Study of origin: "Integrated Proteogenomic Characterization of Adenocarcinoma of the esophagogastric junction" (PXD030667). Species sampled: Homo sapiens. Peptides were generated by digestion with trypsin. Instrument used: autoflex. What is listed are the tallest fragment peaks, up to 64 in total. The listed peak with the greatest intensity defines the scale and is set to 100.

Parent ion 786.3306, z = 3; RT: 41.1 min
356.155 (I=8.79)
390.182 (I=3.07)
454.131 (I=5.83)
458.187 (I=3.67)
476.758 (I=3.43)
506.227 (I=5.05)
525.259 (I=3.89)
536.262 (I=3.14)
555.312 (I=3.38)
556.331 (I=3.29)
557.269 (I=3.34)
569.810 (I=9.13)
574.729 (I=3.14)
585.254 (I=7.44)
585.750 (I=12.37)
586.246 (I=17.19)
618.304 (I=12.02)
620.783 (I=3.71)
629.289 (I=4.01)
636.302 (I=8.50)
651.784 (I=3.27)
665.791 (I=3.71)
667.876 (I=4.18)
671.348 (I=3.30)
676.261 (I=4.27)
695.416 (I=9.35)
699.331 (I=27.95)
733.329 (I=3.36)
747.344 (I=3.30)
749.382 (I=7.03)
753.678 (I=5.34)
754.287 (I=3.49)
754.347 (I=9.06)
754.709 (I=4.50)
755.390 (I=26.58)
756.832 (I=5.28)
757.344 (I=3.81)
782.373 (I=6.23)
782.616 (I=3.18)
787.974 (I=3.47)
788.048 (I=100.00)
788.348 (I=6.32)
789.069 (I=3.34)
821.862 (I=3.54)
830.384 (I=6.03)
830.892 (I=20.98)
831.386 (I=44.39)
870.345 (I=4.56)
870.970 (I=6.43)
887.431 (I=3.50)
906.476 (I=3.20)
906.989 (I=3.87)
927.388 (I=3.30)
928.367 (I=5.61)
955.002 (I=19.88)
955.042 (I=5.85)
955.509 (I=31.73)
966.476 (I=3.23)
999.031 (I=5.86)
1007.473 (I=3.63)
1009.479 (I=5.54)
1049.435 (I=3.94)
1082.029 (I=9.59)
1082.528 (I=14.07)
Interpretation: VHSPSGALEEC(cam)YVT(ph)EIDQDK, probability 0.85
Mods: carbamidomethylation on C11 and phosphorylation on T14
Elemental formula: C96H150N25O40PS
Monoisotopic mass: 2355.9930 Da
Error: -9.8 ppm
Cleavages seen: 7 of 19
Order not shown by the fragments: V1-A7, C11-Y12, I16-K20
Marked peaks:
356.155 (I=8.79) unknown
390.182 (I=3.07) unknown
454.131 (I=5.83) unknown
458.187 (I=3.67) unknown
476.758 (I=3.43) unknown
506.227 (I=5.05) unknown
525.259 (I=3.89) unknown
536.262 (I=3.14) unknown
555.312 (I=3.38) unknown
556.331 (I=3.29) unknown
557.269 (I=3.34) unknown
569.810 (I=9.13) unknown
574.729 (I=3.14) unknown
585.254 (I=7.44) unknown
585.750 (I=12.37) unknown
586.246 (I=17.19) unknown
618.304 (I=12.02) y5+
620.783 (I=3.71) unknown
629.289 (I=4.01) unknown
636.302 (I=8.50) b7+
651.784 (I=3.27) unknown
665.791 (I=3.71) b12++
667.876 (I=4.18) unknown
671.348 (I=3.30) unknown
676.261 (I=4.27) unknown
695.416 (I=9.35) unknown
699.331 (I=27.95) unknown
733.329 (I=3.36) unknown
747.344 (I=3.30) y6+
749.382 (I=7.03) b8+
753.678 (I=5.34) precursor-H3PO4+++
754.287 (I=3.49) unknown
754.347 (I=9.06) unknown
754.709 (I=4.50) unknown
755.390 (I=26.58) unknown
756.832 (I=5.28) b14-H3PO4++
757.344 (I=3.81) unknown
782.373 (I=6.23) unknown
782.616 (I=3.18) unknown
787.974 (I=3.47) unknown
788.048 (I=100.00) unknown
788.348 (I=6.32) unknown
789.069 (I=3.34) unknown
821.862 (I=3.54) unknown
830.384 (I=6.03) y7-H3PO4+
830.892 (I=20.98) unknown
831.386 (I=44.39) unknown
870.345 (I=4.56) b15++
870.970 (I=6.43) unknown
887.431 (I=3.50) unknown
906.476 (I=3.20) unknown
906.989 (I=3.87) unknown
927.388 (I=3.30) unknown
928.367 (I=5.61) y7+
955.002 (I=19.88) unknown
955.042 (I=5.85) unknown
955.509 (I=31.73) unknown
966.476 (I=3.23) unknown
999.031 (I=5.86) unknown
1007.473 (I=3.63) b10+
1009.479 (I=5.54) unknown
1049.435 (I=3.94) unknown
1082.029 (I=9.59) unknown
1082.528 (I=14.07) unknown